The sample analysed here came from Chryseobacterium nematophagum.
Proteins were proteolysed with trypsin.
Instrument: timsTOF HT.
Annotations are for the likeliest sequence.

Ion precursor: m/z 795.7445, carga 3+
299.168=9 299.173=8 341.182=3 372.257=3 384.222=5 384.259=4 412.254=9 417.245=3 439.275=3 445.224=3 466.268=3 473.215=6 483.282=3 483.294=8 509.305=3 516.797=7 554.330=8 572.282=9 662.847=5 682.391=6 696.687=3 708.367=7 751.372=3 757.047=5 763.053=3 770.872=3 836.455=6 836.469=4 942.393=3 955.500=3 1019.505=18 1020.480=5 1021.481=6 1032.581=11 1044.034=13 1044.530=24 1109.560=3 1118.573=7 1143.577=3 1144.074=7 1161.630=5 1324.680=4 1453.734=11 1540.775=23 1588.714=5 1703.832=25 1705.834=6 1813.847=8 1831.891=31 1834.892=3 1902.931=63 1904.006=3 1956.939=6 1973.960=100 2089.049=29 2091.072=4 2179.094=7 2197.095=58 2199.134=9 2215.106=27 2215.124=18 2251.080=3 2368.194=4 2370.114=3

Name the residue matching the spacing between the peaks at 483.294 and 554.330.
The difference is 71.036, which corresponds to alanine (A), residue mass 71.037.

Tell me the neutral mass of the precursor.
The value is 2384.212 Da, the product of (m/z − 1.00728) and 3.

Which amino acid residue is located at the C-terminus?
K, that is, lysine.

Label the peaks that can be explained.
{"y4": 417.245, "y7 +GSF": 708.367, "y8 +K": 836.469, "y10 +PV": 1032.581, "y10 2+": 516.797, "y11 +E": 1161.630, "y12 +Y": 1324.680, "y12 2+": 662.847, "y13 +E": 1453.734, "y14 +S": 1540.775, "y15 +Y": 1703.832, "y16 +Q": 1831.891, "y17 +A": 1902.931, "y18 +A": 1973.960, "y19 2+ +L": 1044.034, "y20 +Q": 2215.106, "y21 2+ +A": 1143.577, "b3 +VAQ": 299.173, "b4 +L": 412.254, "b5 +A": 483.294, "b6 +A": 554.330, "b7 +Q": 682.391, "y18-NH3": 1956.939, "y20-H2O": 2197.095, "b5-NH3": 466.268, "a4": 384.259, "y19 2+ iso1": 1044.530, "y21 2+ iso1": 1144.074}

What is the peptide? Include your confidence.
VAQLAAQYSEYEPVKGSFVNGK (confidence 0.99)

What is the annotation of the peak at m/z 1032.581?
The peak at m/z 1032.581 comes from y10, that is, the last 10 residues (PVKGSFVNGK), charge 1+.

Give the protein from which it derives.
M13 family peptidase (D1632_14280, A0A3M7LC85), residues 569 to 590; the same sequence is also encoded elsewhere (other genes: 1).

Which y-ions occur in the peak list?
y4, y7, y8, y10, y11, y12, y13, y14, y15, y16, y17, y18, y19, y20 and y21.

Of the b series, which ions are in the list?
b3, b4, b5, b6 and b7.